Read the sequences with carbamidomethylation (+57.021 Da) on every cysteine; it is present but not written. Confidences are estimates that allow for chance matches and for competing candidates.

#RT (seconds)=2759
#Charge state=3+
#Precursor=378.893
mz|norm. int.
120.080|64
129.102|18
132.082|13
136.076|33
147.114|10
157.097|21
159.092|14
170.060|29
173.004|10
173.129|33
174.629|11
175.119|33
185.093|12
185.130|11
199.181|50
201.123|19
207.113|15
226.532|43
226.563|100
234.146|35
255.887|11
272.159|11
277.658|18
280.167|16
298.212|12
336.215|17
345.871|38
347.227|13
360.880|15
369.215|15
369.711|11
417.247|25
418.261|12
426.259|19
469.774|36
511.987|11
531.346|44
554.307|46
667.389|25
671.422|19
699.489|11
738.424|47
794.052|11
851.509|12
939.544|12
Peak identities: 175.119: y(1); 417.247: y(3); 554.307: y(4); 277.658: y(4)²⁺; 667.389: y(5); 738.424: y(6); 851.509: y(7); 426.259: y(7)²⁺; 469.774: y(8)²⁺; 345.871: y(9)³⁺; 272.159: internal SLA; 298.212: internal LAI; 369.215: internal PSLA
Interpretation: VPSLAIHLER (99%)
Modifications: none
Calculated mass: 1133.6557 Da
Bond coverage: 8 of 9
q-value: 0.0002
Observed mass: 1133.657 Da
Residues the ladder does not order: L8-E9

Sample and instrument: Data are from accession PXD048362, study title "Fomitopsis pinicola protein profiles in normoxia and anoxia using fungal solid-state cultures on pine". The sample originates from Fomitopsis pinicola. Proteolysis was carried out with trypsin. MS instrument: Orbitrap Exploris 480.